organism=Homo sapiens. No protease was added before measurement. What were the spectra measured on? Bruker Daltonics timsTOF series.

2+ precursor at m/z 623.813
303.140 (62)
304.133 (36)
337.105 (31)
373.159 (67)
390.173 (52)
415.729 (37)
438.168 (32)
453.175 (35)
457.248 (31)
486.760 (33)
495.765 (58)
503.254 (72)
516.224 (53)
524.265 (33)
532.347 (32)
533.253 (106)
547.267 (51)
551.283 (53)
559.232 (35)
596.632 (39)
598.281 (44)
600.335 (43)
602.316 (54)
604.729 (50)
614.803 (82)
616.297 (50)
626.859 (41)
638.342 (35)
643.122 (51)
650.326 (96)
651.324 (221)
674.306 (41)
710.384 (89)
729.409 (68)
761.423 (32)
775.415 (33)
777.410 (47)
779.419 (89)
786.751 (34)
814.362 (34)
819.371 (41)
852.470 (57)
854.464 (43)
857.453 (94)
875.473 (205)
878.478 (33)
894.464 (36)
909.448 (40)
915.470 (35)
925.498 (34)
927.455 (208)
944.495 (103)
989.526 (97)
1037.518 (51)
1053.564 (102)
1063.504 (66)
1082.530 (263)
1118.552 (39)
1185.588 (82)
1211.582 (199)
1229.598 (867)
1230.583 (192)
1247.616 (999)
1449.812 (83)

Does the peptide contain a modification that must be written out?
None to report.

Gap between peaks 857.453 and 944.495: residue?
Observed 87.042, residue mass 87.032, matched to serine (S).

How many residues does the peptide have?
It contains 10 residues.

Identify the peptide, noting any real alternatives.
QENPKFLSHF
Estimated confidence: 0.99

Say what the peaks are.
303.140 y_2, 390.173 y_3, 503.254 y_4, 650.326 y_5, 875.473 y_7, 989.526 y_8, 1118.552 y_9, 857.453 b_7, 944.495 b_8, 761.423 y_6-NH3, 486.760 y_8-NH3²⁺, 551.283 y_9-NH3²⁺, 927.455 b_8-NH3, 1063.504 b_9-H2O, 614.803 precursor-H2O²⁺, 710.384 internal PKFLSH

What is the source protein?
Protein flightless-1 homolog (FLII, Q13045), residues 1025 to 1034.

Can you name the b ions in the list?
b7 and b8.

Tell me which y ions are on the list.
y2, y3, y4, y5, y7, y8 and y9.

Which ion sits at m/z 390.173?
That's y_3 at m/z 390.173, in other words the last 3 residues (SHF), charge 1+.